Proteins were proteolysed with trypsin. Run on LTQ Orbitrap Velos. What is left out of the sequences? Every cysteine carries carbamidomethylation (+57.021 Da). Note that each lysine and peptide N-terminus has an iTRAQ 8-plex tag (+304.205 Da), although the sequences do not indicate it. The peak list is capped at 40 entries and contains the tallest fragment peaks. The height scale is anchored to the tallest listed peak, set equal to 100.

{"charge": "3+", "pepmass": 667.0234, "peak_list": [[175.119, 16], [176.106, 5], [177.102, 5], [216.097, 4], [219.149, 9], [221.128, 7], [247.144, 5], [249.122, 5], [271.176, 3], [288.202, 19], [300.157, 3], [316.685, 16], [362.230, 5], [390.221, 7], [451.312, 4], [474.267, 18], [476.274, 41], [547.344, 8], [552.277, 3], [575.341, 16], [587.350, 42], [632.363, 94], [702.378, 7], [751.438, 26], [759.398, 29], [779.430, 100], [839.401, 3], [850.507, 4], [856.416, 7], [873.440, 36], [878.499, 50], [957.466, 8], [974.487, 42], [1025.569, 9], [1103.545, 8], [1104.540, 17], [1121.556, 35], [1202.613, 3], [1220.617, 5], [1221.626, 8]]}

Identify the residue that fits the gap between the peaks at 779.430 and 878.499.
The separation is 99.069, consistent with valine (V) at residue mass 99.068.

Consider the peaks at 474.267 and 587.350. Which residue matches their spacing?
The two peaks differ by 113.083; this matches leucine or isoleucine (L/I), residue mass 113.084.

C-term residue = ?
Arginine, i.e. R.

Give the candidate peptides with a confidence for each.
1. GNVGFVFTNGDLGEIR, probability 0.99

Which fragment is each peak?
175.119 (y1); 216.097 (TN internal); 219.149 (FV-CO internal); 221.128 (FT-CO internal); 247.144 (FV internal); 249.122 (FT internal); 271.176 (y2-NH3); 288.202 (y2); 300.157 (LGE internal); 362.230 (b1); 474.267 (y4); 476.274 (b2); 547.344 (a3); 552.277 (y10-H2O²⁺); 575.341 (b3); 587.350 (y5); 632.363 (b4); 702.378 (y6); 751.438 (a5); 759.398 (y7); 779.430 (b5); 850.507 (a6); 856.416 (y8-NH3); 873.440 (y8); 878.499 (b6); 957.466 (y9-NH3); 974.487 (y9); 1025.569 (b7); 1103.545 (y10-H2O); 1104.540 (y10-NH3); 1121.556 (y10); 1202.613 (y11-H2O); 1220.617 (y11)

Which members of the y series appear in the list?
y1, y2, y4, y5, y6, y7, y8, y9, y10 and y11.